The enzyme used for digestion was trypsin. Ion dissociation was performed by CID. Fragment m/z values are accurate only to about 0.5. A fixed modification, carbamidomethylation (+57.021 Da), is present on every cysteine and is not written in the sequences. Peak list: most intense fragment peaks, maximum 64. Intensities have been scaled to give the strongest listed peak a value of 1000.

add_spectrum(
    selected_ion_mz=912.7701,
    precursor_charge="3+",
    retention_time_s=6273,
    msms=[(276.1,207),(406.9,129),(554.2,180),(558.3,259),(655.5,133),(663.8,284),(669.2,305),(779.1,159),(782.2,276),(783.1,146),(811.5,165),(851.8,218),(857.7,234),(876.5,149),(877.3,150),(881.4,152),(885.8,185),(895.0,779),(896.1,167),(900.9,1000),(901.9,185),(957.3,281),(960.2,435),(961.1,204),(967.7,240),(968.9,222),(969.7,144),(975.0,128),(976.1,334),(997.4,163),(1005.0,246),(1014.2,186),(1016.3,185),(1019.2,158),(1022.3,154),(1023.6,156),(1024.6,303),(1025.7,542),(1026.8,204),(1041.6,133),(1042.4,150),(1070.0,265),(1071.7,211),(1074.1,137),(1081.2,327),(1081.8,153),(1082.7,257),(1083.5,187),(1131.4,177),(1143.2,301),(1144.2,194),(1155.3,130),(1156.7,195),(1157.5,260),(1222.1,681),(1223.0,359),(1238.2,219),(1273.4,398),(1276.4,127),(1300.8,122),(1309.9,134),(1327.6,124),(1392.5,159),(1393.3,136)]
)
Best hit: IM(ox)TLVDPN(deam)GQ(deam)GTVTFQSFIDFMTR (tentative, 45%); or IM(ox)TLVDPN(deam)GQGTVTFQSFIDFMTR at M+1 (doubtful, 25%); or IM(ox)TLVDPN(deam)GQGTVTFQ(deam)SFIDFMTR (doubtful, 15%); or anything else (doubtful, 15%)
Neutral mass: 2735.288 Da
Annotated peaks for the first candidate: y2 276.1; y4 554.2; b13-H2O++ 663.8; y5 669.2; y6 782.2; y6 M+1 783.1; y17++ 976.1; y8 1016.3; y18++ 1024.6; b19-H2O++ 1025.7; y20++ 1131.4; b21-H2O++ 1156.7; b22-H2O++ 1222.1; y11 1392.5; y11 M+1 1393.3